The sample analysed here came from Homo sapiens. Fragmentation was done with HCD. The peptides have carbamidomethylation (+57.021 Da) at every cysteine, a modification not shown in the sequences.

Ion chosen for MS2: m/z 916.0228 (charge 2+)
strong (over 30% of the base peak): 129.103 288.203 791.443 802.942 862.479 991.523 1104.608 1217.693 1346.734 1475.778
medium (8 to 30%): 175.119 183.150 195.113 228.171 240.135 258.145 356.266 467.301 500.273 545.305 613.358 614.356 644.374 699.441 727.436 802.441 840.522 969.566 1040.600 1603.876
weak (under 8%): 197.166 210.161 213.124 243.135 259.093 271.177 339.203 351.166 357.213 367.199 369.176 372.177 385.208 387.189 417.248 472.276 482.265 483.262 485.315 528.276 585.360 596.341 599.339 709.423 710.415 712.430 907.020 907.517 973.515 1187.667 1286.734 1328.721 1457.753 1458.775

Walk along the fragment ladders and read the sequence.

The precursor is at m/z 916.0228, its charge is 2+, and its neutral mass is 1830.031 Da.

The y series is read from the C-terminus and starts from water plus a proton (19.018):
y1 175.119: +156.101 = R
y2 288.203: +113.084 = L/I
y3 417.248: +129.045 = E
y4 545.305: +128.057 = Q
y5 644.374: +99.069 = V
y6 791.443: +147.069 = F
y7 862.479: +71.036 = A
y8 991.523: +129.044 = E
y9 1104.608: +113.085 = L/I
y10 1217.693: +113.085 = L/I
y11 1346.734: +129.041 = E
y12 1475.778: +129.044 = E
y13 1603.876: +128.098 = K
Remaining mass between the last y ion and MH+: 227.16 = a gap that could be K + V

b ions in order from the N-terminus, measured from a proton (1.007):
b2 228.171: +227.164 = a gap that could be K + V
b3 356.266: +128.095 = K
b5 614.356: +258.090 = tentatively E + E
b6 727.436: +113.080 = L/I
b7 840.522: +113.086 = L/I
b8 969.566: +129.044 = E
b9 1040.600: +71.034 = A
b10 1187.667: +147.067 = F
b11 1286.734: +99.067 = V

So far the sequence reads {227.164}KEELLEAFVQELR, with masses in place of the unread parts. I and L are not distinguished.

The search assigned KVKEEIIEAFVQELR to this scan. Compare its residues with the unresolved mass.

227.164 Da is KV, whose residues add up to 227.163.
Whole peptide: calculated 1830.025 Da, measured 1830.031.

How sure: confident
Ion assignments: 1104.61 y9, 991.52 y8, 862.48 y7, 1346.73 y11, 1217.69 y10, 1475.78 y12, 288.20 y2, 791.44 y6, 802.94 y13^2 13C, 802.44 y13^2, 727.44 b6, 240.14 internal-KE-18, 467.30 b4-18, 644.37 y5, 228.17 b2, 545.31 y4, 840.52 b7, 175.12 y1, 614.36 b5, 356.27 b3, 500.27 internal-KEEI, 969.57 b8, 699.44 a6, 1603.88 y13, 1040.60 b9, 258.15 internal-KE, 339.20 internal-VKE-18, 907.52 parent-17^2, 417.25 y3, 210.16 b2-18, 709.42 b6-18, 372.18 internal-EEI, 369.18 internal-KEE-18, 596.34 b5-18, 357.21 internal-VKE, 387.19 internal-KEE, 1328.72 y11-18, 973.52 y8-18, 710.42 b6-17, 1286.73 b11, 243.14 internal-EI, 528.28 y4-17, 259.09 internal-EE, 907.02 parent-18^2, 1187.67 b10, 271.18 y2-17